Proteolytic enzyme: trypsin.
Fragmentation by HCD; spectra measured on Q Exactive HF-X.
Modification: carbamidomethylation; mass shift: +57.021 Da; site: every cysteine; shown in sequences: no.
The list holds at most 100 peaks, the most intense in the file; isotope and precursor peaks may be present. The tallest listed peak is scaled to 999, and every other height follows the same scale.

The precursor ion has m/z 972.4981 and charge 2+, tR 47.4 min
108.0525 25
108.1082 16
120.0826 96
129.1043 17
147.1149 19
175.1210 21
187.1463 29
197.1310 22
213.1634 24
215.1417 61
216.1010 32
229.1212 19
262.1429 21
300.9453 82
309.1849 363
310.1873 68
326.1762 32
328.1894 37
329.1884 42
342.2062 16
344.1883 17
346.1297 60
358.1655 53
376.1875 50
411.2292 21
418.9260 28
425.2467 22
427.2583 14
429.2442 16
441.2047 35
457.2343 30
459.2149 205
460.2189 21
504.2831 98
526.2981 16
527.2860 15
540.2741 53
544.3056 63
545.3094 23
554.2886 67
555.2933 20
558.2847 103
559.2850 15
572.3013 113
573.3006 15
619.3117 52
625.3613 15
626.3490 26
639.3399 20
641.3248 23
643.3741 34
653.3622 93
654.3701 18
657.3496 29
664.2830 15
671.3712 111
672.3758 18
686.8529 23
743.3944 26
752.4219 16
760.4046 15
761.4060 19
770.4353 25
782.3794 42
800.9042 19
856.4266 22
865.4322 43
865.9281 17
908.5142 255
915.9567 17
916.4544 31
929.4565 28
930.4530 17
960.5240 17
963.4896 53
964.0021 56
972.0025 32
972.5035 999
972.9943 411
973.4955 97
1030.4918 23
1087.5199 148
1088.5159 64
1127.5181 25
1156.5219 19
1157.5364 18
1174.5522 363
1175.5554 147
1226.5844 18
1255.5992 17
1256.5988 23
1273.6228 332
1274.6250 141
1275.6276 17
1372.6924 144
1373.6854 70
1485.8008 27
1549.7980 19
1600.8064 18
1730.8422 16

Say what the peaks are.
147.1149 [y1 +K] | 262.1429 [y2 +D] | 376.1875 [y3 +N] | 504.2831 [y4 +K] | 619.3117 [y5 +D] | 782.3794 [y6 +Y] | 929.4565 [y7 +F] | 1030.4918 [y8 +T] | 1087.5199 [y9 +G] | 1174.5522 [y10 +S] | 1273.6228 [y11 +V] | 1372.6924 [y12 +V] | 686.8529 [y12²⁺] | 743.3944 [y13²⁺ +L] | 1600.8064 [y14 +D] | 800.9042 [y14²⁺] | 865.4322 [y15²⁺ +E] | 915.9567 [y16²⁺ +T] | 215.1417 [b2 +LT] | 344.1883 [b3 +E] | 459.2149 [b4 +D] | 572.3013 [b5 +L] | 671.3712 [b6 +V] | 770.4353 [b7 +V] | 129.1043 [y1-H2O] | 1255.5992 [y11-H2O] | 1256.5988 [y11-NH3] | 856.4266 [y15-H2O²⁺] | 197.1310 [b2-H2O] | 326.1762 [b3-H2O] | 441.2047 [b4-H2O] | 554.2886 [b5-H2O] | 653.3622 [b6-H2O] | 752.4219 [b7-H2O] | 187.1463 [a2] | 544.3056 [a5] | 643.3741 [a6] | 963.4896 [precursor-H2O²⁺] | 213.1634 [internal-LV] | 229.1212 [internal-DL] | 328.1894 [internal-DLV] | 346.1297 [internal-TED] | 358.1655 [internal-EDL] | 427.2583 [internal-DLVV] | 457.2343 [internal-EDLV] | 120.0826 [imm F] | 460.2189 [b4 M+1] | 545.3094 [a5 M+1] | 555.2933 [b5-H2O M+1] | 573.3006 [b5 M+1] | 654.3701 [b6-H2O M+1] | 672.3758 [b6 M+1] | 865.9281 [y15²⁺ M+1] | 916.4544 [y16²⁺ M+1] | 930.4530 [y7 M+1] | 1088.5159 [y9 M+1] | 1175.5554 [y10 M+1] | 1274.6250 [y11 M+1] | 1275.6276 [y11 M+2] | 1373.6854 [y12 M+1]

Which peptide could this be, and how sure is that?
#1 LTEDLVVSGTFYDKNDK (prob. 0.99)

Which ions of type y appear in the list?
y1, y2, y3, y4, y5, y6, y7, y8, y9, y10, y11, y12, y13, y14, y15 and y16.